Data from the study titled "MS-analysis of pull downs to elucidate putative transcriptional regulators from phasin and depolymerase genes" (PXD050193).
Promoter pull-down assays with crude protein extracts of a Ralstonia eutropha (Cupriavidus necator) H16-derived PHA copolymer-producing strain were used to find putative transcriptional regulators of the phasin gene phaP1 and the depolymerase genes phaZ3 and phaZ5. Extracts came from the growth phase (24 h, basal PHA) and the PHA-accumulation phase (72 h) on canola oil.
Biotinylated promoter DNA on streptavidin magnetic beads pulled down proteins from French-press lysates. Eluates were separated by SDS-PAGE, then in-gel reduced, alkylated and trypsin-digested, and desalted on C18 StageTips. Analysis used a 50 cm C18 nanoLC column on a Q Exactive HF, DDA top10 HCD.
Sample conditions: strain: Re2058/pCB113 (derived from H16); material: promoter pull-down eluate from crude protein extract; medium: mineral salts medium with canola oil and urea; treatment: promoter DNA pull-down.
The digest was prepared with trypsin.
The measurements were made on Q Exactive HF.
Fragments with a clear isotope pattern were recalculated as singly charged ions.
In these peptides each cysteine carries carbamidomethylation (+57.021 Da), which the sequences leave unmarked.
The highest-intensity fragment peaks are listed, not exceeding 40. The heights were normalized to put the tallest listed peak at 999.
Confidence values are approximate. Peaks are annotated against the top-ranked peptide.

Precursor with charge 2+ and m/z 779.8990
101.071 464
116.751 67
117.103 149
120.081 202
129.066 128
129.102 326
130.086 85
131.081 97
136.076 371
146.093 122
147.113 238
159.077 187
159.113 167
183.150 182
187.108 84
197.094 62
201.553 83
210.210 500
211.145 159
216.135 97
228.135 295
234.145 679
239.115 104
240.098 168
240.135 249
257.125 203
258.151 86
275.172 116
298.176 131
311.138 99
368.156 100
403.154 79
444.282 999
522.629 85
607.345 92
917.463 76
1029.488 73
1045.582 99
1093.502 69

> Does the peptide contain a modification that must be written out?
No modification to report.

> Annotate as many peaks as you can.
147.113 [y1]; 234.145 [y2]; 444.282 [y4]; 607.345 [y5]; 159.077 [b2]; 129.102 [y1-H2O]; 130.086 [y1-NH3]; 216.135 [y2-H2O]; 240.135 [b3-H2O]; 131.081 [a2]; 159.113 [internal SV-CO]; 183.150 [internal PI-CO]; 187.108 [internal SV]; 211.145 [internal PI]; 228.135 [internal VQ]; 257.125 [internal QQ]; 298.176 [internal PIS]; 311.138 [internal YF]; 101.071 [immonium Q]; 120.081 [immonium F]; 136.076 [immonium Y]

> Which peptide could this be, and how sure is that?
ASVQQQYFYPISK 0.99